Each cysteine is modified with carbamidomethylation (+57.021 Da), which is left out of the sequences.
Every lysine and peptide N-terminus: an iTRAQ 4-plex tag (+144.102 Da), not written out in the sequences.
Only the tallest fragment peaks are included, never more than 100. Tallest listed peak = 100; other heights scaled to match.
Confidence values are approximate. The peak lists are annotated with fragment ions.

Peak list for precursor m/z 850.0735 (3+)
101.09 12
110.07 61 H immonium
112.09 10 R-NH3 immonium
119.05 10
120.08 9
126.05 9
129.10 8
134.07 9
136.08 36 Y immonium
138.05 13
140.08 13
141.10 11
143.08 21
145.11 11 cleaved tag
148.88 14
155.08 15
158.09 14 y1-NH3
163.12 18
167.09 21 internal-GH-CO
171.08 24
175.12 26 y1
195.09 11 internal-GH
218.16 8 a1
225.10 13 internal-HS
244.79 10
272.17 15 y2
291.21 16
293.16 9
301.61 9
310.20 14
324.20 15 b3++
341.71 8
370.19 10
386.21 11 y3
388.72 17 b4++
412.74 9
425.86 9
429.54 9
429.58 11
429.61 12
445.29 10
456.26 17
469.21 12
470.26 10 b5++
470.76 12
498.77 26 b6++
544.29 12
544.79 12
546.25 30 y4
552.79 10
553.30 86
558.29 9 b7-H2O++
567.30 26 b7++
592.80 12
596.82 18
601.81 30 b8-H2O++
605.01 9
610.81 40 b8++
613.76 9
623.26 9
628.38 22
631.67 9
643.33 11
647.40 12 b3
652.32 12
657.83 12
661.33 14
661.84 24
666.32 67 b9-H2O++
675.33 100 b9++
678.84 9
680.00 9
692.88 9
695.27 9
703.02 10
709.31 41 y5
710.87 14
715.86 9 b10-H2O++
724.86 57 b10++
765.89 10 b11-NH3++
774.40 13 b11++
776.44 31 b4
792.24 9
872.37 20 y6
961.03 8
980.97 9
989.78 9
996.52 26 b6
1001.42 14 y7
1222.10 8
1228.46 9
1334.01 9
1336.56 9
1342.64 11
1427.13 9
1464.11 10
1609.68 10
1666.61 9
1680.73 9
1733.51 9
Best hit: TKEEYGHSEVVEYYCNPR (high, 99%)
Mods: only the fixed ones
Monoisotopic mass: 2547.1944 Da
Mass error: +1.7 ppm
Intensity explained: 50%
Cleavages seen: 15 of 17
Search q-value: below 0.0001
Measured neutral mass: 2547.199 Da
Order not fixed by the main ion series: T1-E3

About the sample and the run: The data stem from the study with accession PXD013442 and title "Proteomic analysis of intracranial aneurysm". Sample: Homo sapiens. The study examines the proteomic basis of intracranial aneurysm formation, rupture and subsequent cerebral vasospasm. Pooled brain vessel tissue and serum from three patient subgroups with intracranial aneurysm and a control group without cerebrovascular disorder were compared by iTRAQ labelling, with each run holding all four groups. Sample details: material: brain vessel tissue; groups in itraq mix: control and three intracranial aneurysm subgroups (pooled). Digestion was done with trypsin. Instrument: LTQ Orbitrap (fragmentation by HCD).